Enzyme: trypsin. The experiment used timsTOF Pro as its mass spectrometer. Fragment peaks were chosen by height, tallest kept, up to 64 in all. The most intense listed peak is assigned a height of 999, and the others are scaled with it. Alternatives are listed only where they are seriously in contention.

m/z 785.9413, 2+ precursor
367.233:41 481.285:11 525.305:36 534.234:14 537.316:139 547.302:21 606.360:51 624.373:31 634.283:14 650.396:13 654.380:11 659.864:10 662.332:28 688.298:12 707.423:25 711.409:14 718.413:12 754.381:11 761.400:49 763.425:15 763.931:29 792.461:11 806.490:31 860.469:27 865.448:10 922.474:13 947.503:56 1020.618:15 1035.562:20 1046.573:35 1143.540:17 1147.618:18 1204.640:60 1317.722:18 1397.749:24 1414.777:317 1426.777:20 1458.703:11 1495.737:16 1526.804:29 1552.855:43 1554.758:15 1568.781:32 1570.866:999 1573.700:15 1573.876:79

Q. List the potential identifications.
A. (cam)-VPIGTVSVVDLVC(cam)R, highly likely

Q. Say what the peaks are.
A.
- b3, 367.23
- b5, 525.31
- y4, 547.30
- b6-H2O, 606.36
- b6, 624.37
- y5, 662.33
- b7, 711.41
- y6, 761.40
- b8-H2O, 792.46
- y7, 860.47
- y8, 947.50
- y9, 1046.57
- y10, 1147.62
- y11, 1204.64
- y12, 1317.72
- y13-NH3, 1397.75
- y13, 1414.78
- parent, 1570.87

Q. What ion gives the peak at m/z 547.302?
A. The peak at m/z 547.302 is the ion y4, which here means the last 4 residues (LVCR), charge 1+.

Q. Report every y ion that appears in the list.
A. y4, y5, y6, y7, y8, y9, y10, y11, y12 and y13.